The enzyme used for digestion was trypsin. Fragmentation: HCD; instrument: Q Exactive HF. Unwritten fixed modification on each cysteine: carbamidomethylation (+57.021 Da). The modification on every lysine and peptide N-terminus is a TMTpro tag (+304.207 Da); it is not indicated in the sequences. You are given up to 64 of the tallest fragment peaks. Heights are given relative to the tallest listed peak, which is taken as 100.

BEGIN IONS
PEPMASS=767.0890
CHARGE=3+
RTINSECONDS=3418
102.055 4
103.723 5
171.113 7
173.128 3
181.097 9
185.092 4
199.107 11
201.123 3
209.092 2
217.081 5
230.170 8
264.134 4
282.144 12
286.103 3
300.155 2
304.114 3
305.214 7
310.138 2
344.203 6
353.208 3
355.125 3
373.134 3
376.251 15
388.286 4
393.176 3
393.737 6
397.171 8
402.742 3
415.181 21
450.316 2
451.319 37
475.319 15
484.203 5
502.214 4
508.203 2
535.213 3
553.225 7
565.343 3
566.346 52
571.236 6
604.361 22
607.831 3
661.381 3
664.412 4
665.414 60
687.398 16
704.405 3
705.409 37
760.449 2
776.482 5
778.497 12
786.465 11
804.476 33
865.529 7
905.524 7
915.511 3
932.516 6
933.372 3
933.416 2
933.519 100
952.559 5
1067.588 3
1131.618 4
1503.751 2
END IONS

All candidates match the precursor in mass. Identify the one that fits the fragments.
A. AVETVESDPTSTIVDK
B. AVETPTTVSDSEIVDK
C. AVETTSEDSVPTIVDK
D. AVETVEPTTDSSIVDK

D
Matched b and y fragment ions: 10 for A, 8 for B, 8 for C and 14 for D.

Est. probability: 99%
Fragment assignments:
| m/z | ion |
|---|---|
| 102.055 | imm. E |
| 171.113 | internal PT-CO |
| 173.128 | internal TV-CO |
| 181.097 | internal PT-H2O |
| 199.107 | internal PT |
| 201.123 | internal TV |
| 217.081 | internal TD |
| 282.144 | internal PTT-H2O |
| 286.103 | internal TDS-H2O |
| 300.155 | internal PTT |
| 304.114 | internal TDS |
| 305.214 | whole tag |
| 376.251 | b1 |
| 415.181 | internal PTTD |
| 451.319 | y1 |
| 475.319 | b2 |
| 502.214 | internal PTTDS |
| 566.346 | y2 |
| 604.361 | b3 |
| 665.414 | y3 |
| 687.398 | b4-H2O |
| 705.409 | b4 |
| 776.482 | a5 |
| 778.497 | y4 |
| 786.465 | b5-H2O |
| 804.476 | b5 |
| 865.529 | y5 |
| 905.524 | a6 |
| 915.511 | b6-H2O |
| 933.519 | b6 |
| 952.559 | y6 |
| 1067.588 | y7 |
| 1131.618 | b8 |
| 1503.751 | b12-H2O |